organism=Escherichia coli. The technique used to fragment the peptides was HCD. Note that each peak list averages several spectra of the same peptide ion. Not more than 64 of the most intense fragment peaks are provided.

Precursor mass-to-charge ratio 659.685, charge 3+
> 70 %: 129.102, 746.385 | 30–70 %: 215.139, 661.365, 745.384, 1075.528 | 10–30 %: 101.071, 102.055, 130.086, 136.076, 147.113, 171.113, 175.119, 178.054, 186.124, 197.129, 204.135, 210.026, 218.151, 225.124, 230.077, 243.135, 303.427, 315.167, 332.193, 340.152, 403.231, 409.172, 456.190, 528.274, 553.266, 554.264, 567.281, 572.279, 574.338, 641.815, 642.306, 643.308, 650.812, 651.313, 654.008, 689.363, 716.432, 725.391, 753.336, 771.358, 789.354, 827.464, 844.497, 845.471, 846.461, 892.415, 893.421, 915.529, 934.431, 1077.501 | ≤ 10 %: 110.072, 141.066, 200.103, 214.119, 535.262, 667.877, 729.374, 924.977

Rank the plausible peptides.
KGDNIN[Deamidated]GAYKAQGVQLTAK (prob. 99%)

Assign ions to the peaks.
y1 (147.113); y2 (218.151); y7 (716.432); y8 (844.497); y9 (915.529); y13^2 (667.877); y14^2 (725.391); y18^2 (924.977); b2 (186.124); b5 (528.274); b6 (643.308); b8 (771.358); b9 (934.431); b11^2 (567.281); y1-18 (129.102); y1-17 (130.086); y8-17 (827.464); b13-17^2 (651.313); precursor-17^3 (654.008); imm Q (101.071); imm Y (136.076)

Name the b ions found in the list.
b2, b5, b6, b8, b9 and b11.